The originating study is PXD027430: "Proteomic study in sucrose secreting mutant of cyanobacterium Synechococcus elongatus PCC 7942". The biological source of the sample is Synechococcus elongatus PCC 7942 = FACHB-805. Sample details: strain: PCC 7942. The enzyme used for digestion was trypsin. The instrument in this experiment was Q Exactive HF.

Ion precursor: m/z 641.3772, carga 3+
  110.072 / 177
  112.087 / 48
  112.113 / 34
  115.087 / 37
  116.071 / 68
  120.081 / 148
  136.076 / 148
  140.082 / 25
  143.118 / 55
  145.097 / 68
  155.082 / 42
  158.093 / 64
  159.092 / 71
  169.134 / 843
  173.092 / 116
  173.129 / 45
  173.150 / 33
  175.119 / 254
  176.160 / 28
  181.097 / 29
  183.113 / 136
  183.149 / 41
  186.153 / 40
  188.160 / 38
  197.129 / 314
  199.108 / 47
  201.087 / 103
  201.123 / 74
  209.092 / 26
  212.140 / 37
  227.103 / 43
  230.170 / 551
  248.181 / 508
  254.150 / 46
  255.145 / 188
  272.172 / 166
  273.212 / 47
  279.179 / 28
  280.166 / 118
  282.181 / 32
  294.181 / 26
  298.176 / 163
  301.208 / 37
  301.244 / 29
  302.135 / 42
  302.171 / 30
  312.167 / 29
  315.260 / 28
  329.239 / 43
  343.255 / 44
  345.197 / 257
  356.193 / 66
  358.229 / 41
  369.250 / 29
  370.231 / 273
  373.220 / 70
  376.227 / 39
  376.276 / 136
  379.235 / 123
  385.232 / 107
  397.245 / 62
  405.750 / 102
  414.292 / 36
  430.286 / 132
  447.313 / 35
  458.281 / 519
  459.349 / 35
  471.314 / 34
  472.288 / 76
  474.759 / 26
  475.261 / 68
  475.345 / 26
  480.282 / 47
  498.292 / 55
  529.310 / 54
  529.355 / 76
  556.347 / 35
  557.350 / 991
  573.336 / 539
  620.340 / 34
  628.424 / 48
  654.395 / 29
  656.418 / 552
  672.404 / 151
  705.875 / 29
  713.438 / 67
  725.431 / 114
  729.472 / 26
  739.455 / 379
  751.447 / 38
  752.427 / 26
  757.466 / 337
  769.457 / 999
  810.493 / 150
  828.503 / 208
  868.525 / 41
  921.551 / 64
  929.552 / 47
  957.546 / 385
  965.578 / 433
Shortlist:
#1 [TMT6plex]-DIVVTAEPVPVTVTPR | almost certain
Modifications: a TMT 6/10/11-plex tag on the N-terminus; Elemental formula: C84[13C]4H149N20[15N]O26; Calculated mass: 1921.1087 Da; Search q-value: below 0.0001; Observed mass: 1921.110 Da; Stretches of unproven order: none
Annotation:
  112.087 immonium R-NH3
  145.097 int TA-CO
  155.082 int TA-H2O
  158.093 y1-NH3
  169.134 int PV-CO
  173.092 int TA
  173.129 int VT-CO
  175.119 y1
  181.097 int TP-H2O
  183.113 int VT-H2O
  197.129 int PV
  199.108 int TP
  201.087 int AE
  201.123 int VT
  209.092 int EP-H2O
  227.103 int EP
  230.170 tag ion
  255.145 y2-NH3
  272.172 y2
  280.166 int PVT-H2O
  294.181 int PVP
  298.176 int PVT
  302.135 int TAE
  302.171 int TVT
  345.197 b1
  356.193 y3-NH3
  373.220 y3
  376.227 y7-H2O^2+
  385.232 y7^2+
  397.245 int VPVT
  430.286 a2
  458.281 b2
  472.288 y4
  498.292 int PVTVT
  529.355 a3
  557.350 b3
  573.336 y5
  628.424 a4
  654.395 y6-H2O
  656.418 b4
  672.404 y6
  729.472 a5
  739.455 b5-H2O
  751.447 y7-H2O
  752.427 y7-NH3
  757.466 b5
  769.457 y7
  810.493 b6-H2O
  828.503 b6
  868.525 y8
  929.552 a7
  957.546 b7
  965.578 y9